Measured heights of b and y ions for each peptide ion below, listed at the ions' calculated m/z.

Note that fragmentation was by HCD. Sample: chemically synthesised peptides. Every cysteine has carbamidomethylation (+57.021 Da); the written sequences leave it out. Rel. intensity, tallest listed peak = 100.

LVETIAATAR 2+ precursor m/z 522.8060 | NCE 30
175.119 2 y1
213.160 43 b2
246.156 2 y2
301.685 1 y6²⁺
342.202 7 b3
347.204 8 y3
418.241 22 y4
466.264 2 y9²⁺
489.278 56 y5
602.362 22 y6
703.410 39 y7
799.456 3 b8
832.452 100 y8
931.521 7 y9

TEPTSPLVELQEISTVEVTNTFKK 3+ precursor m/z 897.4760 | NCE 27
147.113 4 y1
231.098 53 b2
275.208 2 y2
328.150 2 b3
429.198 2 b4
516.230 6 b5
533.301 2 y9²⁺
583.824 6 y10²⁺
627.340 6 y11²⁺
637.367 4 y5
683.882 4 y12²⁺
738.414 8 y6
812.433 6 y14²⁺
837.483 14 y7
868.975 6 y15²⁺
933.496 20 y16²⁺
966.525 22 y8
983.031 16 y17²⁺
1039.573 6 y18²⁺
1065.594 8 y9
1088.099 100 y19²⁺
1131.615 47 y20²⁺
1166.642 8 y10
1182.139 18 y21²⁺
1230.665 92 y22²⁺
1253.674 20 y11
1366.758 6 y12
1495.800 4 y13
1623.859 2 y14

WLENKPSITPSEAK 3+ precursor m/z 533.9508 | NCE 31
147.113 14 y1
218.150 31 y2
266.142 15 y5²⁺
300.171 12 b2
316.666 6 y6²⁺
347.193 3 y3
429.213 4 b3
434.225 7 y4
465.251 16 y9²⁺
529.298 14 y10²⁺
531.277 78 y5
543.256 2 b4
586.320 15 y11²⁺
632.325 35 y6
650.841 43 y12²⁺
671.351 2 b5
707.383 69 y13²⁺
745.409 8 y7
832.441 12 y8
855.436 2 b7
929.494 100 y9
968.520 2 b8
1057.589 2 y10
1069.568 1 b9
1171.632 1 y11

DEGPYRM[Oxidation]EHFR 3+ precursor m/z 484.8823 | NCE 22
245.077 22 b2
302.098 4 b3
446.216 2 y6²⁺
459.246 1 y3
527.748 2 y7²⁺
576.274 17 y8²⁺
604.785 100 y9²⁺
669.306 2 y10²⁺

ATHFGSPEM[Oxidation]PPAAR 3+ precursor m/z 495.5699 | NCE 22
207.627 1 y4²⁺
256.153 32 y5²⁺
310.151 2 b3
329.671 16 y6²⁺
349.666 7 b7²⁺
414.188 14 b8²⁺
414.246 13 y4
442.718 6 y8²⁺
457.219 2 b4
486.234 11 y9²⁺
487.705 49 b9²⁺
511.299 100 y5
514.241 1 b5
536.232 1 b10²⁺
601.273 19 b6
658.334 9 y6
787.377 1 y7
827.368 26 b8
974.404 13 b9

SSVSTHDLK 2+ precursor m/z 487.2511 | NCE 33
147.113 73 y1
175.071 30 b2
260.197 48 y2
274.140 5 b3
307.169 2 y5²⁺
350.685 7 y6²⁺
361.172 2 b4
375.224 14 y3
400.219 9 y7²⁺
443.735 5 y8²⁺
512.283 22 y4
613.330 21 y5
700.362 100 y6
799.431 36 y7
886.463 4 y8

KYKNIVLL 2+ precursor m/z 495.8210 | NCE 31
132.102 44 y1
245.186 95 y2
292.166 8 b2
324.197 12 b5²⁺
373.732 25 b6²⁺
420.261 15 b3
430.274 7 b7²⁺
534.303 8 b4
647.388 50 b5
699.476 6 y6
746.456 100 b6
859.540 29 b7
862.540 6 y7